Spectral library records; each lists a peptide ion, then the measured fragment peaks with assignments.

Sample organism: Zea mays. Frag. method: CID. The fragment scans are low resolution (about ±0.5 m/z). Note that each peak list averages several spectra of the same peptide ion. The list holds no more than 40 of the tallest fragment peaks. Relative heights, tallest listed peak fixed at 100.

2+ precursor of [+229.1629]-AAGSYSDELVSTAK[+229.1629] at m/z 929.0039
301.2 (9) (b1)
372.4 (11) (b2)
376.4 (22) (y1)
447.4 (20) (y2)
498.1 (9)
516.5 (21) (b4)
548.4 (14) (y3)
635.4 (66) (y4)
651.6 (9) (a5)
679.3 (16) (b5)
734.6 (28) (y5)
766.1 (8)
847.5 (26) (y6)
850.9 (8)
880.9 (21)
881.5 (100) (b7)
882.4 (23) (b7 iso1)
896.9 (27)
897.6 (14)
958.6 (14) (y7-H2O)
976.5 (54) (y7)
977.6 (16) (y7 iso1)
1010.5 (58) (b8)
1011.6 (15) (b8 iso1)
1091.6 (9) (y8)
1123.5 (53) (b9)
1124.5 (9) (b9 iso1)
1178.7 (16) (y9)
1222.5 (47) (b10)
1223.7 (19) (b10 iso1)
1309.6 (14) (b11)
1463.6 (19)
1485.8 (16) (y12)
1556.6 (9) (y13)
1627.4 (9)
1698.7 (9)
1699.8 (28)
1700.8 (20)
1702.1 (9)
1702.9 (10)
Conf.: almost certain, 99%

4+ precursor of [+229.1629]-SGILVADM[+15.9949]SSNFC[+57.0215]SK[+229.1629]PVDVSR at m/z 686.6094
361.2 (25) (y3)
376.4 (21)
389.3 (16)
427.2 (33)
476.2 (27) (y4)
529.3 (18)
551.3 (23)
587.5 (24)
600.4 (42) (b4)
622.6 (16)
629.7 (24)
632.0 (17)
638.3 (16)
639.2 (25)
640.7 (24)
643.6 (18)
644.7 (18)
651.4 (100)
652.8 (23)
654.5 (22)
655.5 (21)
658.9 (23) (y15+++)
699.4 (55) (b5)
703.2 (29)
712.7 (17) (y10++)
725.4 (17) (b12-H2O++)
734.5 (98) (b12++)
735.7 (22)
741.0 (37)
756.5 (17)
770.6 (23) (b6)
813.0 (27) (y12++)
828.2 (22)
856.7 (43) (y13++)
872.2 (34)
930.1 (20) (y14++)
987.5 (25) (y15++)
1027.9 (17)
1036.4 (36) (b15++)
1069.5 (24)
Conf.: almost certain, 99%

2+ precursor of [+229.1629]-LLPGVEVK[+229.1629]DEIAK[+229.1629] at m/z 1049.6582
343.3 (28) (b1)
376.3 (13) (y1)
447.4 (15) (y2)
456.4 (58) (b2)
671.5 (12) (y4-H2O)
689.5 (54) (y4)
705.8 (12)
804.6 (12) (y5)
822.0 (82) (y11++)
822.6 (50)
826.7 (9) (b11++)
838.6 (15) (b6)
839.7 (12)
862.5 (9)
878.9 (50) (y12++)
937.6 (10) (b7)
954.7 (17)
955.6 (9)
970.9 (25)
971.8 (27)
973.0 (15)
1161.8 (15) (y6)
1196.7 (12)
1260.7 (26) (y7)
1267.6 (13)
1409.7 (44) (b9)
1410.8 (26) (b9 iso1)
1546.0 (12) (y10)
1642.2 (9)
1643.0 (100) (y11)
1644.1 (49) (y11 iso1)
1651.6 (11)
1723.0 (13) (b12)
1724.0 (14) (b12 iso1)
1756.0 (15) (y12)
1757.0 (10) (y12 iso1)
1941.2 (16)
1942.3 (25)
1943.3 (11)
1944.2 (14)
Conf.: almost certain, 99%

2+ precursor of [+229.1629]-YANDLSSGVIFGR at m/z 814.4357
230.3 (5)
362.1 (5) (y3-NH3)
365.3 (7) (a1)
393.3 (18) (b1)
464.3 (13) (b2)
510.2 (8)
578.5 (10)
648.4 (7) (y6)
692.6 (10)
693.4 (100) (b4)
694.5 (16) (b4 iso1)
735.6 (7) (y7)
747.6 (12)
748.6 (5)
781.5 (12)
782.5 (17)
783.2 (9)
861.5 (6)
893.4 (7) (b6)
917.6 (5) (y9-H2O)
935.5 (94) (y9)
936.5 (30) (y9 iso1)
1032.7 (5) (y10-H2O)
1037.5 (19) (b8)
1050.5 (9) (y10)
1136.5 (21) (b9)
1137.6 (6) (b9 iso1)
1164.6 (10) (y11)
1235.7 (24) (y12)
1236.7 (10) (y12 iso1)
1249.6 (14) (b10)
1250.8 (6) (b10 iso1)
1398.7 (9)
1453.8 (7) (b12)
1454.7 (5) (b12 iso1)
1469.9 (6)
1470.8 (21)
1471.8 (18)
1472.7 (14)
1473.8 (7)
Conf.: almost certain, 99%